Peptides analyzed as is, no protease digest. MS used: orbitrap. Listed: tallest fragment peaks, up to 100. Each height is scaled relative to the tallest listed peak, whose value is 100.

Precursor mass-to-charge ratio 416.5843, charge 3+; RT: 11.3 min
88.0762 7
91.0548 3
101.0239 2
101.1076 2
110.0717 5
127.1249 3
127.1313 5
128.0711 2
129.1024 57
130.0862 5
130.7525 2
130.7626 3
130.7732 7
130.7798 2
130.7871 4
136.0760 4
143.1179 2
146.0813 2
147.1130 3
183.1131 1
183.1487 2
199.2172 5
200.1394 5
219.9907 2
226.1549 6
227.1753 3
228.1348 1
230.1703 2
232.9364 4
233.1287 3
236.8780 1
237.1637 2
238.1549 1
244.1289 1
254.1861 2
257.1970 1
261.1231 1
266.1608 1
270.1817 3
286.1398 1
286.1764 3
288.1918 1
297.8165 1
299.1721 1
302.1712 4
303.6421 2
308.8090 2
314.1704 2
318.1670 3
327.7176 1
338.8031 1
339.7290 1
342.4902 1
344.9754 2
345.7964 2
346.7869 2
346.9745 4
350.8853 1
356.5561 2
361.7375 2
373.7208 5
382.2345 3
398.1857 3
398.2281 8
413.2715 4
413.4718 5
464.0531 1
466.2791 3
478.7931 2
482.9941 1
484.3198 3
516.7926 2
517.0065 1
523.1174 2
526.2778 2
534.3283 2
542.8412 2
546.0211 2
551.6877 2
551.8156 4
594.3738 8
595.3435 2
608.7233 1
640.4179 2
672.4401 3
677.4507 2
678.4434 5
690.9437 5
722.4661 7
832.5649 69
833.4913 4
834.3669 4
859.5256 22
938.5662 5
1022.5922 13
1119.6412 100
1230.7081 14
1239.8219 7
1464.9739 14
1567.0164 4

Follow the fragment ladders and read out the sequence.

The precursor appears at m/z 416.5843 with charge 3+; its neutral mass is 1246.731 Da.

y ladder as read from the C-terminus, with water plus a proton (19.018) as the base:
y 466.2791: +447.2613 = residues left unassigned
y 594.3738: +128.0947 = K
y 722.4661: +128.0923 = K
y 859.5256: +137.0595 = H
y 1022.5922: +163.0666 = Y
y 1119.6412: +97.0490 = P
Spacing between the final y ion and MH+: 128.10 = K

b series, read from the N-terminus, beginning at a proton (1.007):
b2 226.1549: +225.1476 = a gap that fits K + P (order open)
b4 526.2778: +300.1229 = a gap that fits H + Y, or N + W (order open)
b 938.5662: +412.2884 = residues left unassigned
Spacing between the final b ion and MH+ minus water: 291.16 = a gap that fits K + Y (order open)

The complement of y 466.2791 lies 156.10 from b 938.5662: R

Together the steps give KPYHKKR[291.16], with each open stretch written as its mass.

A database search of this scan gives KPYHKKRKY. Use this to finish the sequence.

KY weighs 291.158, for the gap of 291.16.
Peptide mass: 1246.730 Da (calculated).

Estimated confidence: very high
Identified fragments: 466.2791 y3 | 594.3738 y4 | 722.4661 y5 | 361.7375 y5 2+ | 859.5256 y6 | 1022.5922 y7 | 1119.6412 y8 | 226.1549 b2 | 526.2778 b4 | 938.5662 b7 | 551.8156 y8-NH3 2+ | 101.1076 a1 | 110.0717 imm. H | 136.0760 imm. Y